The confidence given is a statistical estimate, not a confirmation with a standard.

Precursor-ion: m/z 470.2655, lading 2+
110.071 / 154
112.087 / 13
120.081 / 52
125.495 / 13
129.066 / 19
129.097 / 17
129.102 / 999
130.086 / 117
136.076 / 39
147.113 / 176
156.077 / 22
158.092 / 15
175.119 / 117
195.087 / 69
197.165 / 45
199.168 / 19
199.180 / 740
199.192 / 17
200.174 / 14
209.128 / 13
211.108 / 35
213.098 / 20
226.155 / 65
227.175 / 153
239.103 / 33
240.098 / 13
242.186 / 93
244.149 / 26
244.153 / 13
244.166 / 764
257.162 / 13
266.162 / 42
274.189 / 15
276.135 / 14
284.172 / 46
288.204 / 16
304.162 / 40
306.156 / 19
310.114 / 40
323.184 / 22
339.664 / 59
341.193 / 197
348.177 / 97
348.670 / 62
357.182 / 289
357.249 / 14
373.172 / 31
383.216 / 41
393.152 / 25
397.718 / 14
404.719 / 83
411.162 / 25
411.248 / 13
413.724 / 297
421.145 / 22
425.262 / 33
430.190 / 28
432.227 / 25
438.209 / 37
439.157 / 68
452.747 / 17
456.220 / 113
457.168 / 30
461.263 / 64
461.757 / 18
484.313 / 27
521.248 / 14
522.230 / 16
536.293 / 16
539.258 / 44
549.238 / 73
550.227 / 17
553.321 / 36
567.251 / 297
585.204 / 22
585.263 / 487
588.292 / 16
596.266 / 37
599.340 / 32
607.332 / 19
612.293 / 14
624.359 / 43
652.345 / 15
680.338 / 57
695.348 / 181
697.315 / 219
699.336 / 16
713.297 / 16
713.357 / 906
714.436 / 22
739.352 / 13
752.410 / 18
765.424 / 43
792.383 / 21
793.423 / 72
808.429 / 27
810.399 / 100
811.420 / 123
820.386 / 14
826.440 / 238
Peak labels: 110.071 H immonium | 129.102 y1-H2O | 130.086 y1-NH3 | 147.113 y1 | 195.087 int(GH) | 199.180 a2 | 227.175 b2 | 242.186 int(LK) | 266.162 y2-H2O | 284.172 y2 | 310.114 int(DGH) | 323.184 y3-H2O | 341.193 y3 | 348.177 y6-H2O++ | 348.670 y6-NH3++ | 357.182 y6++ | 373.172 int(KED) | 404.719 y7-H2O++ | 413.724 y7++ | 430.190 int(KEDG) | 438.209 y4-H2O | 439.157 int(EDGH) | 456.220 y4 | 461.263 prec-H2O++ | 461.757 prec-NH3++ | 484.313 b4 | 567.251 y5-H2O | 585.263 y5 | 599.340 b5 | 695.348 y6-H2O | 713.357 y6 | 765.424 a7 | 793.423 b7 | 808.429 y7-H2O | 826.440 y7
Hits:
1. LLKEDGHK (confident, 99%)
Elemental formula: C41H70N12O13; Precursor error: -2.2 ppm; Intensity explained: 69%; Backbone bonds with an ion: 7 of 7; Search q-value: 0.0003; Measured neutral mass: 938.516 Da; Cleavage: one end was not made by the enzyme; Residues whose order the peaks leave open: none

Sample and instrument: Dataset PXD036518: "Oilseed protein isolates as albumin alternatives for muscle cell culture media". The sample: organism: Brassica napus; material: rapeseed protein isolate; extract: alkaline extraction, acid precipitation, soluble at pH 7.2, ultrafiltration 3 kDa. Enzyme: trypsin. The mass spectrometer used was Orbitrap Exploris 480, with HCD as the fragmentation method.